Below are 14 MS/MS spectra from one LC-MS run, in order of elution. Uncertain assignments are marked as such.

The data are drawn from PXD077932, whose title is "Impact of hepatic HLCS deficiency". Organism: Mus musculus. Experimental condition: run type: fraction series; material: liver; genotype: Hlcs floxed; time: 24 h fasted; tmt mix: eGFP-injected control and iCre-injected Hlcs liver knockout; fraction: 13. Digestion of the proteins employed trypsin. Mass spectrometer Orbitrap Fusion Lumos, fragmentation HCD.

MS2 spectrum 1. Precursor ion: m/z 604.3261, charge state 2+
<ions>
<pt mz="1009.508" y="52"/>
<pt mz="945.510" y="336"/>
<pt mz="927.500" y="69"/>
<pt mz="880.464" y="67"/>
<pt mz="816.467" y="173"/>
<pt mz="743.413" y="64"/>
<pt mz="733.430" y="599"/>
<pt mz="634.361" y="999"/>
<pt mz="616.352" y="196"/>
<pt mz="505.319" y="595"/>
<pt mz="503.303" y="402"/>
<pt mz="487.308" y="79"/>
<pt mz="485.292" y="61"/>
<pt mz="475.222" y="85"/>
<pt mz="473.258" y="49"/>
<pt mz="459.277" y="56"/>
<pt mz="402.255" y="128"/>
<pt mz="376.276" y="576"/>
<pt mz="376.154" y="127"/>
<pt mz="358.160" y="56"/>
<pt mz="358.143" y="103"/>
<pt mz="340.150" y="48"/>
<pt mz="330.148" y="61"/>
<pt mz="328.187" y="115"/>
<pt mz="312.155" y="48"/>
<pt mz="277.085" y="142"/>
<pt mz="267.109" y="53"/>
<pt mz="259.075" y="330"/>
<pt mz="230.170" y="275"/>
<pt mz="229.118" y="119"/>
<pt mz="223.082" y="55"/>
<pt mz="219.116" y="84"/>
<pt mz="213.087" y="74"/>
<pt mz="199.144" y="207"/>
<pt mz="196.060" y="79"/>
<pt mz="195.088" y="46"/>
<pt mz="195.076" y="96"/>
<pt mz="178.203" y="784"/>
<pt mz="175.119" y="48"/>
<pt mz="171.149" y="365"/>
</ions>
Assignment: VVEM[+15.9949]VEEK[+229.1629] (prob. 0.99)
Matched peaks:
a2: 171.149
b2: 199.144
int(VE): 229.118
tag ion: 230.170
int(EM[+15.9949]-H2O): 259.075
int(EM[+15.9949]): 277.085
b3: 328.187
int(VEE-H2O): 340.150
int(VEM[+15.9949]-H2O): 358.143
int(VEE): 358.160
int(VEM[+15.9949]): 376.154
y1: 376.276
b4: 475.222
y2-H2O: 487.308
y2: 505.319
y3-H2O: 616.352
y3: 634.361
y4: 733.430
y5-CH4SO: 816.467
y5: 880.464
y6-CH4SO: 945.510
y6: 1009.508

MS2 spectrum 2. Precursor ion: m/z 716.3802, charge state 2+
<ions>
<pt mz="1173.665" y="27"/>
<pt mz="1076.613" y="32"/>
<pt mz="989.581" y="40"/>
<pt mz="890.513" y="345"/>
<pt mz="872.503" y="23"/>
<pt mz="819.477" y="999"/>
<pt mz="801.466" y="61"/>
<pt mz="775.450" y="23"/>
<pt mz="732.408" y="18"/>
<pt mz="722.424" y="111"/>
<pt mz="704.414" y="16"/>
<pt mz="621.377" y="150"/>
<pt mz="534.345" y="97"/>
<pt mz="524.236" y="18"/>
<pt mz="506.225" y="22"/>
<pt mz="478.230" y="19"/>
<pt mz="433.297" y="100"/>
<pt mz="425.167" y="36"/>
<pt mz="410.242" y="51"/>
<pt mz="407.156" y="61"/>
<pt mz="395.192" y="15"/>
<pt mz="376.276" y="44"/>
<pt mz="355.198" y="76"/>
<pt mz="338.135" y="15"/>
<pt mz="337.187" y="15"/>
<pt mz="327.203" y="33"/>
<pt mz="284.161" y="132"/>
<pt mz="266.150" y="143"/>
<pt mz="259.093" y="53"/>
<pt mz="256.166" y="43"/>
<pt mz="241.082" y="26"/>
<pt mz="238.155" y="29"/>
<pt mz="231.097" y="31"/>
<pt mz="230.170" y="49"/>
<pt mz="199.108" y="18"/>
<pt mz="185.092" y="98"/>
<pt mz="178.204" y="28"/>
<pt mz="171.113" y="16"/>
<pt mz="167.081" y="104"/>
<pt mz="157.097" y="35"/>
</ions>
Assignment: EEPSVAPTSTGK[+229.1629] (prob. 0.99)
Matched peaks:
int(PS-CO): 157.097
int(PS-H2O): 167.081
int(VA): 171.113
int(PS): 185.092
int(PT): 199.108
tag ion: 230.170
a2: 231.097
b2-H2O: 241.082
b2: 259.093
int(PSV-H2O): 266.150
int(PSV): 284.161
b3-H2O: 338.135
int(PSVA): 355.198
y1: 376.276
y6++: 410.242
b4-H2O: 425.167
y2: 433.297
b5-H2O: 524.236
y3: 534.345
y4: 621.377
y5-H2O: 704.414
y5: 722.424
y6-H2O: 801.466
y6: 819.477
y7-H2O: 872.503
y7: 890.513
y8: 989.581
y9: 1076.613
y10: 1173.665

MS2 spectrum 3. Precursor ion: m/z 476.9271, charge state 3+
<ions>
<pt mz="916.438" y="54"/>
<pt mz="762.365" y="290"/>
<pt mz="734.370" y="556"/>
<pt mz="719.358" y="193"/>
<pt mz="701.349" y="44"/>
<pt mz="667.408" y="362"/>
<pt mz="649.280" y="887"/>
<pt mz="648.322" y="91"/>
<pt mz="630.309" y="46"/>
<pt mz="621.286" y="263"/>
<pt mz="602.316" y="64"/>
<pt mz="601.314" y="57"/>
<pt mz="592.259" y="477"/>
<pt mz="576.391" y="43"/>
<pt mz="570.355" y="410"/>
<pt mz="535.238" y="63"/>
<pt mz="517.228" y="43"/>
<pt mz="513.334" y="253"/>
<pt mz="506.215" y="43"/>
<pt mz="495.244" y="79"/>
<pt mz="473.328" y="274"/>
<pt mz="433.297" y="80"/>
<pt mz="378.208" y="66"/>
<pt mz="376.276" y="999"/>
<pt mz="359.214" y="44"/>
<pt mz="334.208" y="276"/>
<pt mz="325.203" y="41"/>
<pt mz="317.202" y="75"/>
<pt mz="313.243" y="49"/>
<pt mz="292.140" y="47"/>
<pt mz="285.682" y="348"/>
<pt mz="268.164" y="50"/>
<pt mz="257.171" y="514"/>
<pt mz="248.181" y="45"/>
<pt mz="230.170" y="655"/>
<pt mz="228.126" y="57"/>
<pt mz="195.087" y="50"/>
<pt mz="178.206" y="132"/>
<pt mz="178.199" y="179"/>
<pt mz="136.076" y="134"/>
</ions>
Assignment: [+229.1629]-SC[+57.0215]N[+0.9840]GLPGHK[+229.1629] (prob. 0.99)
Matched peaks:
int(GH): 195.087
tag ion: 230.170
y2++: 257.171
int(GLP): 268.164
y3++: 285.682
int(PGH): 292.140
b1: 317.202
y4++: 334.208
y1: 376.276
y2: 513.334
y3: 570.355
b3: 592.259
a4: 621.286
b4: 649.280
y4: 667.408
a5: 734.370
b5: 762.365
b7: 916.438

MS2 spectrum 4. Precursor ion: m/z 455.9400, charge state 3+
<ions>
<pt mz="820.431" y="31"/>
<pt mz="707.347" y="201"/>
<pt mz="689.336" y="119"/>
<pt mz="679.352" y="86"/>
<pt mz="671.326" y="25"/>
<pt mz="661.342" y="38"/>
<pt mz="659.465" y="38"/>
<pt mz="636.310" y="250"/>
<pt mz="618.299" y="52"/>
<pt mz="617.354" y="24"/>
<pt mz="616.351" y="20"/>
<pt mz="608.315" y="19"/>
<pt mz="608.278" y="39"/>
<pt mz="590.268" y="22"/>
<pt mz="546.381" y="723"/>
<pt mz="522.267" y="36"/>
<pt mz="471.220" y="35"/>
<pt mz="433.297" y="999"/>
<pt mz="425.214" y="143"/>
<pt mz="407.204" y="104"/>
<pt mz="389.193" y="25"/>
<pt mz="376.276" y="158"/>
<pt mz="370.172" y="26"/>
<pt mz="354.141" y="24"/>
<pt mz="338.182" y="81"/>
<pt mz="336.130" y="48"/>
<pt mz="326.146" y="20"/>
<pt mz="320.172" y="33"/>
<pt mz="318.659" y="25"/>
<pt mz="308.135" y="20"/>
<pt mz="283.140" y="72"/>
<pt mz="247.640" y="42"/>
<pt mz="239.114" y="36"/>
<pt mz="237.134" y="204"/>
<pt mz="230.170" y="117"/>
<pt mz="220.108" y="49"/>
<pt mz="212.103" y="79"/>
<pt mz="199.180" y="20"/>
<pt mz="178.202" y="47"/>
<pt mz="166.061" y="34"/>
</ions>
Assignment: VHTSPNAIIGK[+229.1629] (prob. 0.99)
Matched peaks:
int(PN): 212.103
tag ion: 230.170
b2: 237.134
int(HT): 239.114
int(PNA): 283.140
int(HTS-H2O): 308.135
b6++: 318.659
b3-H2O: 320.172
int(HTS): 326.146
b3: 338.182
int(SPNA): 370.172
y1: 376.276
b4-H2O: 407.204
b4: 425.214
y2: 433.297
b5: 522.267
y3: 546.381
a6: 608.315
b6-H2O: 618.299
b6: 636.310
y4: 659.465
a7: 679.352
b7-H2O: 689.336
b7: 707.347
b8: 820.431

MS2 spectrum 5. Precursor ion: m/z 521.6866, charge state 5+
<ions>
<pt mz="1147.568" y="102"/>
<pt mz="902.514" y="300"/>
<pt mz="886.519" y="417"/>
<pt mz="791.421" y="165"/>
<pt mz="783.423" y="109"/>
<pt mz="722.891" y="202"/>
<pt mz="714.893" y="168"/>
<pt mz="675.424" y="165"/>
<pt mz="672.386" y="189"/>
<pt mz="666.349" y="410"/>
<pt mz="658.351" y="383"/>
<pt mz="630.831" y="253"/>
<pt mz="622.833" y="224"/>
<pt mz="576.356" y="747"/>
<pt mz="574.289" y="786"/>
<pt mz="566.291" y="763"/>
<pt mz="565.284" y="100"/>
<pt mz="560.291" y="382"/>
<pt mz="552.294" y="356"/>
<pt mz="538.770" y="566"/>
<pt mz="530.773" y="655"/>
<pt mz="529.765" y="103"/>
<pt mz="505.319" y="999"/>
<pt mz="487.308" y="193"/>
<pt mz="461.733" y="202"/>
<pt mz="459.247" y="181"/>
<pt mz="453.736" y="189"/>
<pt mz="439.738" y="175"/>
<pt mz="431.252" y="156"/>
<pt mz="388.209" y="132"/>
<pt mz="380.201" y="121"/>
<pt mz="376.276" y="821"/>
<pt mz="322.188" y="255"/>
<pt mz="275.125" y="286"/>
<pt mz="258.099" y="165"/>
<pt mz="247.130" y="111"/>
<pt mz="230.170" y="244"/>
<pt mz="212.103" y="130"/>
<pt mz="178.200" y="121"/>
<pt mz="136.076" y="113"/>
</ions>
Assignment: unidentified

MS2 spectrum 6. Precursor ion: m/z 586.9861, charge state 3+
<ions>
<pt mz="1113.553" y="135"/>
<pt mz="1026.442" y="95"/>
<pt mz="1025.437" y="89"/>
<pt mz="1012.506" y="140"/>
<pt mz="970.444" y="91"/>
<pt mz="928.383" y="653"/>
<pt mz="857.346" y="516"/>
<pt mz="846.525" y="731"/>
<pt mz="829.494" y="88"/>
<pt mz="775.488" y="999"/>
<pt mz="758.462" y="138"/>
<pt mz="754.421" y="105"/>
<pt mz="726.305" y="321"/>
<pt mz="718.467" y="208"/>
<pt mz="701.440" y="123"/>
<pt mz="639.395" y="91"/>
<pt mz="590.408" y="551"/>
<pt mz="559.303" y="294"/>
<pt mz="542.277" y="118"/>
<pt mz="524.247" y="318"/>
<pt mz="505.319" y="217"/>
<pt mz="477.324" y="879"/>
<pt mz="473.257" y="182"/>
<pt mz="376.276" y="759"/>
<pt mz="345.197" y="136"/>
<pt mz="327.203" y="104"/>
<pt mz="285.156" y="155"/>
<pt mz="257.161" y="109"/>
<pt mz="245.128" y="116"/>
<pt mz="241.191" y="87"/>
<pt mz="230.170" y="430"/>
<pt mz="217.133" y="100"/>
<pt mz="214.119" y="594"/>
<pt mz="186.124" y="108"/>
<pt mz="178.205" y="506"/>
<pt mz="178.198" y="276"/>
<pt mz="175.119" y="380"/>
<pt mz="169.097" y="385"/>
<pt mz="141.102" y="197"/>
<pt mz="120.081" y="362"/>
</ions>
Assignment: RIQLQDEEELEK[+229.1629] (prob. 0.85)
Matched peaks:
tag ion: 230.170
y1: 376.276
y2: 505.319
b5: 639.395
b6: 754.421
b8: 1012.506

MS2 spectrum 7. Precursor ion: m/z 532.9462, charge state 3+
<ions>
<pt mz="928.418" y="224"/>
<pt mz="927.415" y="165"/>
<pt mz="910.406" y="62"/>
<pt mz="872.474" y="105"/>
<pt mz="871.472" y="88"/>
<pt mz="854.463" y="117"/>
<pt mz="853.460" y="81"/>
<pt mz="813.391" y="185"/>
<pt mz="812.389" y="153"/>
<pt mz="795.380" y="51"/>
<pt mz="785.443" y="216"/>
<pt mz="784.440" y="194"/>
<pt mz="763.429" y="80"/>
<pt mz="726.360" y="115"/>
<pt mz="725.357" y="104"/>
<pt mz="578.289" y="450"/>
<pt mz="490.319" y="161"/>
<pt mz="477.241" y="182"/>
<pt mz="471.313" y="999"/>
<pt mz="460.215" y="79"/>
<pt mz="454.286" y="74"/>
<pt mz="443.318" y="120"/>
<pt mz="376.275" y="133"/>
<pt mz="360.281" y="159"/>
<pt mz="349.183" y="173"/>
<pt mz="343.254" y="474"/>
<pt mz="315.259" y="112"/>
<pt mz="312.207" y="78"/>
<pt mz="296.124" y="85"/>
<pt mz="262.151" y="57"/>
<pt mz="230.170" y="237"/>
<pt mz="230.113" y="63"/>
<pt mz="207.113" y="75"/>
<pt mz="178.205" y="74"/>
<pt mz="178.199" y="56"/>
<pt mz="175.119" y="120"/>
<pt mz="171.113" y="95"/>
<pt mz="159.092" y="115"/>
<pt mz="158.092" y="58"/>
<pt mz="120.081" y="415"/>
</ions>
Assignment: [+229.1629]-LQPTDSFTQSSR at M+1 (prob. 0.99)
Matched peaks:
imm F: 120.081
y1-NH3: 158.092
y1: 175.119
int(TQ): 230.113
tag ion: 230.170
y2: 262.151
a1: 315.259
b1: 343.254
y3: 349.183
a2: 443.318
b2-NH3: 454.286
y4-NH3: 460.215
b2: 471.313
y4: 477.241
y5: 578.289
y6: 725.357
y6 13C: 726.360
b5: 784.440
b5 13C: 785.443
y7: 812.389
y7 13C: 813.391
b6-H2O: 853.460
b6-H2O 13C: 854.463
b6: 871.472
b6 13C: 872.474
y8: 927.415
y8 13C: 928.418

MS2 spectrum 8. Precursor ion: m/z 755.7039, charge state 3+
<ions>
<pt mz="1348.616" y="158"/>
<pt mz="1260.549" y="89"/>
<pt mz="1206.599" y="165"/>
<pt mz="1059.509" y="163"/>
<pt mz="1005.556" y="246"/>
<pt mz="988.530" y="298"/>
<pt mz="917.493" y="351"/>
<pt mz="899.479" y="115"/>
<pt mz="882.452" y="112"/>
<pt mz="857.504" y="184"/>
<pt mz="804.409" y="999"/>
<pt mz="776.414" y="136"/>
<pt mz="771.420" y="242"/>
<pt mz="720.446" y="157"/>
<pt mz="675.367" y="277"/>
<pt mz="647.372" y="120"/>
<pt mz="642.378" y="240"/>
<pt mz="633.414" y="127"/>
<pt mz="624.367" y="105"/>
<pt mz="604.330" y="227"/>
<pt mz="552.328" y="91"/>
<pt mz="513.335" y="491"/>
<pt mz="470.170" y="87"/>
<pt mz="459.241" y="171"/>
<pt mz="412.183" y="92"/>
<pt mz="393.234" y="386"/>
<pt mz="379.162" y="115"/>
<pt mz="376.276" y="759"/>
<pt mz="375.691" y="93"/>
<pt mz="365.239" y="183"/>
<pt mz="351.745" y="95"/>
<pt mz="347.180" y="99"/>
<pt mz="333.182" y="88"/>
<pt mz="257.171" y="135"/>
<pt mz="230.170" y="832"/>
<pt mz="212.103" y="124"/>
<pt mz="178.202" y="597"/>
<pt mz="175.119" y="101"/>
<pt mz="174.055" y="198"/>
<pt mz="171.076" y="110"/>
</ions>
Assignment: [+229.1629]-YPNAELAW[+31.9898]C[+57.0215]QEEHK[+229.1629] (prob. 0.90)
Matched peaks:
int(PN): 212.103
tag ion: 230.170
y2++: 257.171
a1: 365.239
y1: 376.276
b1: 393.234
int(PNAE): 412.183
y2: 513.335
b3: 604.330
y3-H2O: 624.367
y3: 642.378
a4: 647.372
b4: 675.367
y4: 771.420
a5: 776.414
b5: 804.409
y5-NH3: 882.452
y5: 899.479
b6: 917.493
b7: 988.530
y6: 1059.509
b8: 1206.599
y7-NH3: 1260.549
y8: 1348.616

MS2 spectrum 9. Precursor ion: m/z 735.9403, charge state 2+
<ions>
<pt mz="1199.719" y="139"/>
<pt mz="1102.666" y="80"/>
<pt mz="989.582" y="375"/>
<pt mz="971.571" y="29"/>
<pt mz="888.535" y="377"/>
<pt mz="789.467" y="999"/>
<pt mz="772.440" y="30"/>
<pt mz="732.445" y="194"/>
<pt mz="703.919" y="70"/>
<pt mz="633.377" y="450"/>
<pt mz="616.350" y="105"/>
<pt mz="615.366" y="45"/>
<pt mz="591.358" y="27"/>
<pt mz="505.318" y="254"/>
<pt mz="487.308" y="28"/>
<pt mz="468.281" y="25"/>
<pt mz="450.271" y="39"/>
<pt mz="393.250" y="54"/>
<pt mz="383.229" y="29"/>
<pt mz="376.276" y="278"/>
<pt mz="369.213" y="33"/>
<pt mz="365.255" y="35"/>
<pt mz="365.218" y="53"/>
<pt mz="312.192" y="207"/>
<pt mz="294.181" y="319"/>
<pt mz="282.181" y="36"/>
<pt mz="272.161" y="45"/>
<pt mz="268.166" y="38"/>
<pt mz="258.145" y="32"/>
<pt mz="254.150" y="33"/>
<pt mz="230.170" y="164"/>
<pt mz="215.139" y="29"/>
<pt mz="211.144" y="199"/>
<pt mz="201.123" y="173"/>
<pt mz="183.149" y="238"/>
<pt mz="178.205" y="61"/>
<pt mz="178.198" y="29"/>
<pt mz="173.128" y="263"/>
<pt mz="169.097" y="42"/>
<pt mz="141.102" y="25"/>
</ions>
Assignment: SLAPLTVGVQEK[+229.1629] (prob. 0.99)
Matched peaks:
int(AP-CO): 141.102
int(AP): 169.097
a2: 173.128
int(PL-CO): 183.149
b2: 201.123
int(PL): 211.144
int(LT): 215.139
tag ion: 230.170
b3-H2O: 254.150
int(TVG): 258.145
b3: 272.161
int(LAP): 282.181
int(PLT-H2O): 294.181
int(PLT): 312.192
b4: 369.213
y1: 376.276
int(APLT): 383.229
int(PLTVG): 468.281
y2-H2O: 487.308
y2: 505.318
y9-H2O++: 591.358
y3-H2O: 615.366
y3-NH3: 616.350
y3: 633.377
y4: 732.445
y5-NH3: 772.440
y5: 789.467
y6: 888.535
y7-H2O: 971.571
y7: 989.582
y8: 1102.666
y9: 1199.719

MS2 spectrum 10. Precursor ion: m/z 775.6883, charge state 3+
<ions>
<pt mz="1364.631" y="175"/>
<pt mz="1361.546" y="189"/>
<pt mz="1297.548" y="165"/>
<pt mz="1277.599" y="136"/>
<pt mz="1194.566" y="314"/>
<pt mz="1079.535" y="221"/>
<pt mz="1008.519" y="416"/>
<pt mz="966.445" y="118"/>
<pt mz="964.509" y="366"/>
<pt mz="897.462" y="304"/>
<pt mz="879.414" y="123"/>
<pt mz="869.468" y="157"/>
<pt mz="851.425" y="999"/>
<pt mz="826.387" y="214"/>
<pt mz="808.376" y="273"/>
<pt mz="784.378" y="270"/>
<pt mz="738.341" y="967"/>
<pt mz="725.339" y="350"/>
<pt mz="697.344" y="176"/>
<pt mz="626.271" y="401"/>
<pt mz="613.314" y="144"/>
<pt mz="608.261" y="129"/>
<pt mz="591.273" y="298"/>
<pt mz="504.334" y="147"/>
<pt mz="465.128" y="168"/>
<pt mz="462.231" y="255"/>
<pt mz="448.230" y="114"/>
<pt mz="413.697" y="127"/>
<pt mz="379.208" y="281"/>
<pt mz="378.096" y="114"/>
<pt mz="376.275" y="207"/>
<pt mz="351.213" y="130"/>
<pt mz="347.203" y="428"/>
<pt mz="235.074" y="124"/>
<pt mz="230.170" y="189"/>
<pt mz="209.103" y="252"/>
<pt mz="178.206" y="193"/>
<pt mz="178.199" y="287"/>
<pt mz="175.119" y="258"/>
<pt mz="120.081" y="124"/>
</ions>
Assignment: HAGISC[+57.0215]VTASM[+15.9949]DDILFEDTAR (prob. 0.99)
Matched peaks:
imm F: 120.081
y1: 175.119
b2: 209.103
int(SM[+15.9949]): 235.074
y3: 347.203
a4: 351.213
int(M[+15.9949]DD): 378.096
b4: 379.208
b8++: 413.697
b5-H2O: 448.230
y4: 462.231
int(SM[+15.9949]DD): 465.128
y5: 591.273
b6-H2O: 608.261
b6: 626.271
a7: 697.344
b7: 725.339
y6: 738.341
b8-H2O: 808.376
b8: 826.387
y7: 851.425
b9-H2O: 879.414
y8: 964.509
b10-H2O: 966.445
y9: 1079.535
y10: 1194.566
y11-CH4SO: 1277.599
b13-CH4SO: 1297.548
b13: 1361.546
y12-CH4SO: 1364.631

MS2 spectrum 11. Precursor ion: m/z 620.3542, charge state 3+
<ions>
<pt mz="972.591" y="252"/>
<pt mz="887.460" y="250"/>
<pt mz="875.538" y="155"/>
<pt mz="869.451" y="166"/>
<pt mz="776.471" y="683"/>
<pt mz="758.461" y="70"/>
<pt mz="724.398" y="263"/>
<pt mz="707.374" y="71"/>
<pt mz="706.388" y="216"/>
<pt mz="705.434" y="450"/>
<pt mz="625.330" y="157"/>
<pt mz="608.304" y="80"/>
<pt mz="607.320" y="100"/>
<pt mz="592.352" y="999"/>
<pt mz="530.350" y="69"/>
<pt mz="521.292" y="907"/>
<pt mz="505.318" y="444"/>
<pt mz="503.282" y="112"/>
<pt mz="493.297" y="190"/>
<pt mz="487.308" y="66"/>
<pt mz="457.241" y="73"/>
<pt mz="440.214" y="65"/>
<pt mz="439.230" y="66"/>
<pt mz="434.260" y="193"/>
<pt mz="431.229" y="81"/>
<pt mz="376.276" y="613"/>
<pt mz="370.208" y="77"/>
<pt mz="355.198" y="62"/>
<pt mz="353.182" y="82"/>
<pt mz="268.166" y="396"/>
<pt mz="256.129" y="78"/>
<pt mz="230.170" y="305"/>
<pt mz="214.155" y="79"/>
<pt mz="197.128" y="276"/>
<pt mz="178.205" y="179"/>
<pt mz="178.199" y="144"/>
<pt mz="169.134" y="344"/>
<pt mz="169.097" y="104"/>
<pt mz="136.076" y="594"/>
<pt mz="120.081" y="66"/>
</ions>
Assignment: QLQSPAVYPVALSEK[+229.1629] (prob. 0.99)
Matched peaks:
imm Y: 136.076
int(PA): 169.097
int(PV-CO): 169.134
int(PV): 197.128
a2: 214.155
tag ion: 230.170
int(SPA): 256.129
int(PAV): 268.166
b3-NH3: 353.182
int(SPAV): 355.198
b3: 370.208
y1: 376.276
int(PAVY): 431.229
b4-H2O: 439.230
b4-NH3: 440.214
b4: 457.241
y2-H2O: 487.308
y2: 505.318
y3: 592.352
b6-H2O: 607.320
b6-NH3: 608.304
b6: 625.330
y4: 705.434
b7-H2O: 706.388
b7-NH3: 707.374
b7: 724.398
y5-H2O: 758.461
y5: 776.471
b8-H2O: 869.451
y6: 875.538
b8: 887.460
y7: 972.591

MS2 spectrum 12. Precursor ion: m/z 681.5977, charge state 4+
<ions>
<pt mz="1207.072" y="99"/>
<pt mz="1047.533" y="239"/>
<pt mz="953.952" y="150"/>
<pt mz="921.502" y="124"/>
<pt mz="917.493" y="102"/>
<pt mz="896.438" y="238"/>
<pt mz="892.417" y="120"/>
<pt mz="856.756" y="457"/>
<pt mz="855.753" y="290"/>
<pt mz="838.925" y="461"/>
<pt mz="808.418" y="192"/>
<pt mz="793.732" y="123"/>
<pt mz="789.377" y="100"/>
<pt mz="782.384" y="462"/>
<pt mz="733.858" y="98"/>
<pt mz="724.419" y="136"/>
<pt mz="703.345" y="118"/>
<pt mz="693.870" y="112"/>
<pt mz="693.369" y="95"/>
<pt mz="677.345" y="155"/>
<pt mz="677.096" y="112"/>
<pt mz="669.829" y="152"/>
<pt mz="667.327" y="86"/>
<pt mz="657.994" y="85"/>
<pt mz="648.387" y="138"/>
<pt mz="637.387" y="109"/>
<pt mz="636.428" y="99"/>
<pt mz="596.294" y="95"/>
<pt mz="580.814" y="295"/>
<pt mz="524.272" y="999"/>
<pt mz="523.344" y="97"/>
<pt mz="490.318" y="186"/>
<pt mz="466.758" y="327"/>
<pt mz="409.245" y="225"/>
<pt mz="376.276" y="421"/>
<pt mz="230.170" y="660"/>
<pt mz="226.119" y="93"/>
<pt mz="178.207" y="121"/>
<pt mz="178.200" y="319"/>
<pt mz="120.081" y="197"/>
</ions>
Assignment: [+229.1629]-DK[+229.1629]DDDLPQFTSAGESFNK[+229.1629] and a sodium ion in place of a proton (+21.982 Da), position not fixed by the fragments (prob. 0.90)
Matched peaks:
imm F: 120.081
int(PQ): 226.119
tag ion: 230.170
y1: 376.276
b3++: 409.245
b4++: 466.758
y2: 490.318
b5++: 524.272
b6++: 580.814
y9++: 596.294
y3: 637.387
y10++: 669.829
precursor-H2O++++: 677.096
precursor-NH3++++: 677.345
b8++: 693.369
b8++ 13C: 693.870
int(K[+229.1629]DDD): 703.345
y4: 724.419
y11++: 733.858
y12++: 782.384
y17+++: 793.732
b10-H2O++: 808.418
y13++: 838.925
y14++: 896.438
y15++: 953.952
b5: 1047.533

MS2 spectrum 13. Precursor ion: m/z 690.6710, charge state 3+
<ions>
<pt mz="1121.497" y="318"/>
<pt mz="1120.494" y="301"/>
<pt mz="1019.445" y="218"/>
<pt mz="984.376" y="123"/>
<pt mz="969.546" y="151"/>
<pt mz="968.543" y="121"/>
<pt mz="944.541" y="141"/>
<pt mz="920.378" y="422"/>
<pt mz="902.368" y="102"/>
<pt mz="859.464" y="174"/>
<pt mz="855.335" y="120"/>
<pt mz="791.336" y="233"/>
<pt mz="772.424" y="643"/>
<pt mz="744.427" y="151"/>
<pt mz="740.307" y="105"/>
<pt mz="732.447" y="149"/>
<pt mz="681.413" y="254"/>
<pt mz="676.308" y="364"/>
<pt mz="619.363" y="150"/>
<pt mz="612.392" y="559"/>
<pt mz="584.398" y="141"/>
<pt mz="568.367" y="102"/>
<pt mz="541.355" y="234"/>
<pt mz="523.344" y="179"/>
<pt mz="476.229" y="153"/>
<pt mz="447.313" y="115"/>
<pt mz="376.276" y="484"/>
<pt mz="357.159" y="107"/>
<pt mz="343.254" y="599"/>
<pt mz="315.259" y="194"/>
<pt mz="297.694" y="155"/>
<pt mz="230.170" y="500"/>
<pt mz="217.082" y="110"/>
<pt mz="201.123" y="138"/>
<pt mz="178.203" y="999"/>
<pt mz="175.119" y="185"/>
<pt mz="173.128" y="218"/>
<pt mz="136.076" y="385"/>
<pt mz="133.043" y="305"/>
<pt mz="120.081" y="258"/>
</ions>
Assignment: [+229.1629]-IPTAC[+57.0215]ITVEDAEM[+15.9949]MSR at M+1 (prob. 0.55); [+229.1629]-IPTAC[+57.0215]ITVEDAEMM[+15.9949]SR at M+1 (prob. 0.45)
Matched peaks, taking the likeliest candidate:
imm C(cam): 133.043
y1: 175.119
tag ion: 230.170
a1: 315.259
b1: 343.254
y4-CH4SO: 476.229
b3-H2O: 523.344
b3: 541.355
a4: 584.398
b4: 612.392
y6-CH4SO: 676.308
y6: 740.307
a5: 744.427
b5: 772.424
y7-CH4SO: 791.336
y7: 855.335
y8-CH4SO: 920.378
b7-H2O: 968.543
b7-H2O 13C: 969.546
y8: 984.376
y9-CH4SO: 1019.445
y10-CH4SO: 1120.494
y10-CH4SO 13C: 1121.497

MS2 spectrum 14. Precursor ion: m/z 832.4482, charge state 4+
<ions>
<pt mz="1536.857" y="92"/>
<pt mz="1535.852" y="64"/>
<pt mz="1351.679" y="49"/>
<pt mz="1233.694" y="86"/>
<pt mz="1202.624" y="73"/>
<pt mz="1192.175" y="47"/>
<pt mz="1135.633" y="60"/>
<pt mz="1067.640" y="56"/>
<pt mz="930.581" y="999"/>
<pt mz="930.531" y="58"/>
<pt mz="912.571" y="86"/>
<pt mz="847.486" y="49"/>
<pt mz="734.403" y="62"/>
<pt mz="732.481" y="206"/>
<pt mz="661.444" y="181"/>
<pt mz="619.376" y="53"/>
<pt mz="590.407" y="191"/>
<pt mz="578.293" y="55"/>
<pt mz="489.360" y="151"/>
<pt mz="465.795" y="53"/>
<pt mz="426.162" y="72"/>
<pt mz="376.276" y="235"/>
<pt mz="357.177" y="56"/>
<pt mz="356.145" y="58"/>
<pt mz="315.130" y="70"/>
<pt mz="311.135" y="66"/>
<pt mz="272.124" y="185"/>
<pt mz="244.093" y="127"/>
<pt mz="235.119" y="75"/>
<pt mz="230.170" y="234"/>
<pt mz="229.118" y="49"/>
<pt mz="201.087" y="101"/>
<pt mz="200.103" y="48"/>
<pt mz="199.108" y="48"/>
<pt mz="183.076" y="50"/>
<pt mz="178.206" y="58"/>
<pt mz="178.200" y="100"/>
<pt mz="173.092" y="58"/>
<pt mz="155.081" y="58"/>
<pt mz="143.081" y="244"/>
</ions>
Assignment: AAEAGADLVM[+15.9949]LDNFK[+229.1629]PEELHPTAATLK[+229.1629] (prob. 0.90)
Matched peaks:
b2: 143.081
int(TA-H2O): 155.081
int(TA): 173.092
int(AE-H2O): 183.076
int(PT): 199.108
int(AGA): 200.103
int(AE): 201.087
int(DL): 229.118
tag ion: 230.170
int(HP): 235.119
int(GAD): 244.093
b3: 272.124
int(AGAD): 315.130
int(PEE): 356.145
int(GADL): 357.177
y1: 376.276
y7++: 465.795
y2: 489.360
y3: 590.407
int(NFK[+229.1629]): 619.376
y4: 661.444
y5: 732.481
int(DNFK[+229.1629]): 734.403
y7-H2O: 912.571
y7: 930.581
y8: 1067.640
y12: 1535.852
y12 13C: 1536.857